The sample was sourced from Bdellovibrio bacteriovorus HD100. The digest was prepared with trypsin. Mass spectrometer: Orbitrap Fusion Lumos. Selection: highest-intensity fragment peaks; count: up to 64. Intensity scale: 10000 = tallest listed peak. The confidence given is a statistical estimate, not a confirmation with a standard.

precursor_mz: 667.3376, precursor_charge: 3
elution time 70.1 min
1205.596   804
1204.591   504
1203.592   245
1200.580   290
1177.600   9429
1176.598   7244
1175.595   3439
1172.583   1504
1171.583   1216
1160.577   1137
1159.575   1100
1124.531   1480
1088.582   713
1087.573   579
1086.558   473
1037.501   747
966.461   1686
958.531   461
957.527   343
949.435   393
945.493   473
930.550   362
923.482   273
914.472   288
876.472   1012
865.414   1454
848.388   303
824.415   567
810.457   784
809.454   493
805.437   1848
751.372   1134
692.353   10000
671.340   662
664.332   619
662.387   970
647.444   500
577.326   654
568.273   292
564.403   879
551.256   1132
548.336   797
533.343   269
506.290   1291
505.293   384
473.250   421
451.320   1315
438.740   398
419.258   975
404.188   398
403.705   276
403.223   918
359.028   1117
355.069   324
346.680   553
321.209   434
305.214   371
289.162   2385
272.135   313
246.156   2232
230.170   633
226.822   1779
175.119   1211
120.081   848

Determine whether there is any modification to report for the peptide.
Yes, the following: a TMTpro tag on the N-terminus.

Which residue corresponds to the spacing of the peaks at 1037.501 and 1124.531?
gap=87.030; residue=serine (S); residue mass=87.032

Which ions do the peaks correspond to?
175.119 [y1+ +R], 289.162 [y2+ +N], 404.188 [y3+ +D], 551.256 [y4+ +F], 751.372 [y6+ +SL], 865.414 [y7+ +N], 966.461 [y8+ +T], 1037.501 [y9+ +A], 1124.531 [y10+ +S], 419.258 [b1+ +[TMTpro]-N], 506.290 [b2+ +S], 577.326 [b3+ +A], 692.353 [b4+ +D], 805.437 [b5+ +L], 876.472 [b6+ +A], 272.135 [y2-NH3+], 848.388 [y7-NH3+], 949.435 [y8-NH3+], 945.493 [b7-H2O+], 120.081 [imm. F], 305.214 [whole tag]

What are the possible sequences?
{"[TMTpro]-NSADLASATNSLFDNR": 0.99}

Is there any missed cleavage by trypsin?
No missed sites.

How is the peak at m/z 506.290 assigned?
The ion observed at m/z 506.290 is b2+. It represents the first 2 residues (NS), charge 1+.